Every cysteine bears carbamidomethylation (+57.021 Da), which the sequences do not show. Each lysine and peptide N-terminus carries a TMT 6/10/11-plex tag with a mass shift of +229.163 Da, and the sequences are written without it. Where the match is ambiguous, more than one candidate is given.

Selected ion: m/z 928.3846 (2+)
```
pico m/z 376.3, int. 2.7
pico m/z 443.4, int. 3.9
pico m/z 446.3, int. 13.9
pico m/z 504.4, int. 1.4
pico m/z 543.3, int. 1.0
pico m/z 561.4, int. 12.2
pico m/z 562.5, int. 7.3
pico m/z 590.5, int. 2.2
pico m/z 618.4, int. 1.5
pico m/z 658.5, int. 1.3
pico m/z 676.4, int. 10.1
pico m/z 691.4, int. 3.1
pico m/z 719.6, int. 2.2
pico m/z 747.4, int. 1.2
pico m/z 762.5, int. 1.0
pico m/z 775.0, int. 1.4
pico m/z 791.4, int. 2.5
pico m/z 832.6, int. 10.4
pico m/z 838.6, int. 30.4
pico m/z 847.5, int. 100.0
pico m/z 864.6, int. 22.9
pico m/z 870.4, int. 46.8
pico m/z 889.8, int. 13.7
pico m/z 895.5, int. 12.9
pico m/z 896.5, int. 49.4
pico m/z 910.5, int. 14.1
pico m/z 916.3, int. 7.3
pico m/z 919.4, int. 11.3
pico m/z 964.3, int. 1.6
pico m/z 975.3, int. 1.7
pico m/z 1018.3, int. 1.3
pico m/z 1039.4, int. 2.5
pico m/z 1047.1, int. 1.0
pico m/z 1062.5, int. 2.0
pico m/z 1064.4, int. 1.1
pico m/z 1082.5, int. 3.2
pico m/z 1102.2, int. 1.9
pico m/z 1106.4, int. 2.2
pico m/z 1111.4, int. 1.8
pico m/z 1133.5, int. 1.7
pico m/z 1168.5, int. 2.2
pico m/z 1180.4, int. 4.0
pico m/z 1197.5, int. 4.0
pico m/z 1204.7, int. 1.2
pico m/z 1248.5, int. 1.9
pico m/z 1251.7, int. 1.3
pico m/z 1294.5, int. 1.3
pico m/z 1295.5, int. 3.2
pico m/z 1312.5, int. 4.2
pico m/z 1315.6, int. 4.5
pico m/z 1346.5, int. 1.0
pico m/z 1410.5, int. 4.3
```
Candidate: GSS(+79.97)FEM(+15.99)TDDDSAIR
ID confidence: leaning
Alternatives: GS(+79.97)SFEM(+15.99)TDDDSAIR (doubtful)
Source protein: ATP-dependent RNA helicase DHX30 (DHX30, Q7L2E3) | Protein positions: 224-237 | Neutral mass: 1854.755 Da
Peak annotations (best match): b3-98 = 443.4, y4 = 446.3, y5 = 561.4, b4-98 = 590.5, y6 = 676.4, b5-98 = 719.6, y7 = 791.4, precursor-18^2 = 919.4, y9 = 1039.4, b8-98 = 1082.5, y10 = 1168.5, b8 = 1180.4, b9-98 = 1197.5, b9 = 1295.5, b10-98 = 1312.5, y11 = 1315.6, b10 = 1410.5

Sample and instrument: Derived from Homo sapiens. Sample details: strain: ALL-5 primary acute lymphoblastic leukemia cells; material: cells (G1 phase, elutriated); health: acute lymphoblastic leukemia; medium: Iscove's Modified Dulbecco's Medium with supplements; extract: phosphopeptide enriched (TiO2 and Fe-NTA). The sample was digested using trypsin. These spectra were measured on Orbitrap Fusion Lumos. Low-resolution MS/MS; allow 0.5 m/z on fragment masses.